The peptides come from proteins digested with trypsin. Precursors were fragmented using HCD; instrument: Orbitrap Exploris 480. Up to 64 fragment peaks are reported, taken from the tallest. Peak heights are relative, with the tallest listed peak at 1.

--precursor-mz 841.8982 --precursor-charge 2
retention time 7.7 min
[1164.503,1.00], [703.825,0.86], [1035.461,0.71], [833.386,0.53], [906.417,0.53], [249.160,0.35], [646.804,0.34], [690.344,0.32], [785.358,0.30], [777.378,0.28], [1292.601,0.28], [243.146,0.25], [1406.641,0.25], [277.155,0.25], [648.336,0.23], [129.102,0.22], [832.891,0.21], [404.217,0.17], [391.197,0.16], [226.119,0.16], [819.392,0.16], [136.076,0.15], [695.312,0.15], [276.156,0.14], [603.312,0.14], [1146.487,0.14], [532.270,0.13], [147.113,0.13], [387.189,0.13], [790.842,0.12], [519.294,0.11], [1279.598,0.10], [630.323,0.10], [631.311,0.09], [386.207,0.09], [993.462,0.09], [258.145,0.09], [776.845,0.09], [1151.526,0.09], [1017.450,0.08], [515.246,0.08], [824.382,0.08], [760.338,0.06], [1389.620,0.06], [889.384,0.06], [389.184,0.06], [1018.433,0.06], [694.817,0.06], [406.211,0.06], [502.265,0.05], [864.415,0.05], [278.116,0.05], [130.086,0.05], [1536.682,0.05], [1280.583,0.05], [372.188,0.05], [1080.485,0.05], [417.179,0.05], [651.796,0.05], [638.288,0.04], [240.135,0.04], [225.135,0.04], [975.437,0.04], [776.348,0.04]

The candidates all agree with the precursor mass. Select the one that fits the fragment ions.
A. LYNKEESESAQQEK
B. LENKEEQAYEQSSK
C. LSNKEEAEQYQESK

A, sequence LYNKEESESAQQEK. The b and y ion matches total 25 for A, 3 for B and 4 for C.

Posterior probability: 0.99
Explained peaks:
ion	m/z
y1-H2O+	129.102
y1-NH3+	130.086
imm. Y	136.076
y1+	147.113
NK internal	243.146
a2+	249.160
y2-H2O+	258.145
y2+	276.156
b2+	277.155
YN internal	278.116
NKE internal	372.188
y3-H2O+	386.207
y3-NH3+	387.189
b3+	391.197
y3+	404.217
YNK internal	406.211
b4-NH3+	502.265
y4-NH3+	515.246
b4+	519.294
y4+	532.270
y5+	603.312
b5-H2O+	630.323
b5-NH3+	631.311
y11-NH3++	638.288
y11++	646.804
b5+	648.336
y6+	690.344
y12-H2O++	694.817
b12-H2O++	695.312
y12++	703.825
y13-H2O++	776.348
y13-NH3++	776.845
b6+	777.378
y13++	785.358
y7+	819.392
p-H2O++	832.891
p-NH3++	833.386
b7+	864.415
y8-NH3+	889.384
y8+	906.417
b8-H2O+	975.437
b8+	993.462
y9-H2O+	1017.450
y9-NH3+	1018.433
y9+	1035.461
b9+	1080.485
y10-H2O+	1146.487
b10+	1151.526
y10+	1164.503
y11+	1292.601
b12-H2O+	1389.620
y12+	1406.641
b13+	1536.682